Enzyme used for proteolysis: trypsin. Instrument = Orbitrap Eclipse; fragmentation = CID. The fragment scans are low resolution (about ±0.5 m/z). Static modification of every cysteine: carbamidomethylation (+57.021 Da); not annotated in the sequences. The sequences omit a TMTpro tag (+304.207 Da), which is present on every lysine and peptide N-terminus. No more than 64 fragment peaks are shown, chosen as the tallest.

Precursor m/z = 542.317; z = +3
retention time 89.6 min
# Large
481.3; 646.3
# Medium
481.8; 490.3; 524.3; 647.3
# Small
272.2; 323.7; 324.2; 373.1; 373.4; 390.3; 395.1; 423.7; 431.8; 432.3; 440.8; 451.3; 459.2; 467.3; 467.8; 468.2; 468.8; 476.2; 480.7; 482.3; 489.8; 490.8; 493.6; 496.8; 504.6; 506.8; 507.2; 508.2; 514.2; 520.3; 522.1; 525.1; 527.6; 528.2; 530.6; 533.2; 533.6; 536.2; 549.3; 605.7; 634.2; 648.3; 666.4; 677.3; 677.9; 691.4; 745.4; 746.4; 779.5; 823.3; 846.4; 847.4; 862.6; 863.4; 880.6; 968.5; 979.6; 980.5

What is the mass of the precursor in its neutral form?
From (m/z − 1.00728) × 3 we get 1623.929 Da.

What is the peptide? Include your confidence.
LTFLTVPNYPR
ID confidence: 99%

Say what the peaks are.
323.7 y5²⁺
390.3 a1
431.8 b5-H2O²⁺
440.8 b5²⁺
481.3 b6-H2O²⁺
490.3 b6²⁺
646.3 y5
647.3 y5 isotope
666.4 b3
745.4 y6
746.4 y6 isotope
779.5 b4
846.4 y7
847.4 y7 isotope
862.6 b5-H2O
863.4 b5-H2O isotope
880.6 b5
979.6 b6
980.5 b6 isotope

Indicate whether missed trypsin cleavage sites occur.
None present.

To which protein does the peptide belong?
Cell envelope-associated transcriptional attenuator LytR-CpsA-Psr (KY5_7627, A0A291QMJ4), residues 332 to 342.